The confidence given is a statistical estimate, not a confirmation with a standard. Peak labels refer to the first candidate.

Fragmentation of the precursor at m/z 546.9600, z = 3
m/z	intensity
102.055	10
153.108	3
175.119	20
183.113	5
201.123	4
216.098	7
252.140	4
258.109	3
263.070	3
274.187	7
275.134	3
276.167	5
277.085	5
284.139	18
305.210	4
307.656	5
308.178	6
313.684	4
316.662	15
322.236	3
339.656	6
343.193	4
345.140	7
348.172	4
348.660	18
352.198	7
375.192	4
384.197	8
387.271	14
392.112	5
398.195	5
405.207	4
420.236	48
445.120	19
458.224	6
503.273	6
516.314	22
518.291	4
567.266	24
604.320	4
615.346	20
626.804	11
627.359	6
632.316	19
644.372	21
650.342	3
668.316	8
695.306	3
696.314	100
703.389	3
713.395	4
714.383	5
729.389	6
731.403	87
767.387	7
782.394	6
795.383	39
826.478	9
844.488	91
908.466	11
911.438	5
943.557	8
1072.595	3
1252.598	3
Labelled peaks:
175.119 → y1
274.187 → y2
387.271 → y3
516.314 → y4
644.372 → y5
731.403 → y6
844.488 → y7
943.557 → y8
1072.595 → y9
420.236 → b1
696.314 → b3
795.383 → b4
908.466 → b5
1252.598 → b8
313.684 → y5-H2O^2+
713.395 → y6-H2O
714.383 → y6-NH3
826.478 → y7-H2O
503.273 → b2-CH4SO
632.316 → b3-CH4SO
668.316 → a3
767.387 → a4
183.113 → internal LS-H2O
201.123 → internal LS
216.098 → internal SQ
258.109 → internal QE
277.085 → internal M(+15.99)E
345.140 → internal SQE
458.224 → internal LSQE
102.055 → imm(E)
305.210 → cleaved tag
Candidate: (+304.21)-DM(+15.99)EVLSQEIVR
Confidence: very strong, 99%
Competing matches: none
Bond coverage: 10 of 10
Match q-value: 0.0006
Measured neutral mass: 1637.858 Da
Order not fixed by the main ion series: none

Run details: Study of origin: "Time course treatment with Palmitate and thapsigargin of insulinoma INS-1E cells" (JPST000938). organism=Rattus rattus. Peptides were produced with trypsin as the protease. Instrument: LTQ Orbitrap Velos; fragmentation: HCD.